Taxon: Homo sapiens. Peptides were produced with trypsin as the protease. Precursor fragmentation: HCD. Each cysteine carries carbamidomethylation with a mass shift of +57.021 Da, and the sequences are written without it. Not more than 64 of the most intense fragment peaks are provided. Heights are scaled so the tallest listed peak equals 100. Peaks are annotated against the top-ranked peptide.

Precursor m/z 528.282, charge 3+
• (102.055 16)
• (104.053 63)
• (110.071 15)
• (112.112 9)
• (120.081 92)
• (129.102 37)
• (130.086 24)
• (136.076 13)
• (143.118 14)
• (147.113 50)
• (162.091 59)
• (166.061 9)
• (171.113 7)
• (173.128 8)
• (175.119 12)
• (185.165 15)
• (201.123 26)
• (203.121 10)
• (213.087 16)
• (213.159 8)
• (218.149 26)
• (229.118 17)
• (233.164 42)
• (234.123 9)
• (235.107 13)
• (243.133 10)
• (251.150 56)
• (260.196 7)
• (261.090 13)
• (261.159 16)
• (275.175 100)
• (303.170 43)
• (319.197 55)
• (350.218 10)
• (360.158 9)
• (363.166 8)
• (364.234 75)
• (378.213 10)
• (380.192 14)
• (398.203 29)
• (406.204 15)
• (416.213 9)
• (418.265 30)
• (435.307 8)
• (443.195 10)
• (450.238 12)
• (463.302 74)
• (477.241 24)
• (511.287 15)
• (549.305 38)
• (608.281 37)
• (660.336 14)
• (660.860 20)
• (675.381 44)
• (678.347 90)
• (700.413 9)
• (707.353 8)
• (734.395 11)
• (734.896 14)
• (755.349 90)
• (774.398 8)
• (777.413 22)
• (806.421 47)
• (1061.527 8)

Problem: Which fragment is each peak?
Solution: imm. E (102.06); imm. M (104.05); imm. H (110.07); y1-H2O (129.10); y1-NH3 (130.09); y1 (147.11); int(IV-CO) (185.17); y2-NH3 (201.12); int(PD) (213.09); int(IV) (213.16); y2 (218.15); int(VE) (229.12); b2 (251.15); int(EM) (261.09); y3 (319.20); int(HIV) (350.22); int(MVE) (360.16); b3 (364.23); y4 (418.27); a4 (435.31); int(VPDM) (443.20); b4 (463.30); y5 (549.31); y6-H2O (660.34); b6 (675.38); y6 (678.35); y7 (777.41); b7 (806.42)

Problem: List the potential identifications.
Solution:
1. IHIVPDMVEMVTAK, very strong, 99%

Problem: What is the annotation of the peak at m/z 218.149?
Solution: m/z 218.149 is labelled y2, which refers to the last 2 residues (AK), charge 1+.

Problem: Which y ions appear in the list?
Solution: y1, y2, y3, y4, y5, y6 and y7.

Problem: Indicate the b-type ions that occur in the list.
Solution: b2, b3, b4, b6 and b7.

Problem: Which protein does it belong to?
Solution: Nebulin (NEB, P20929), residues 6490 to 6503.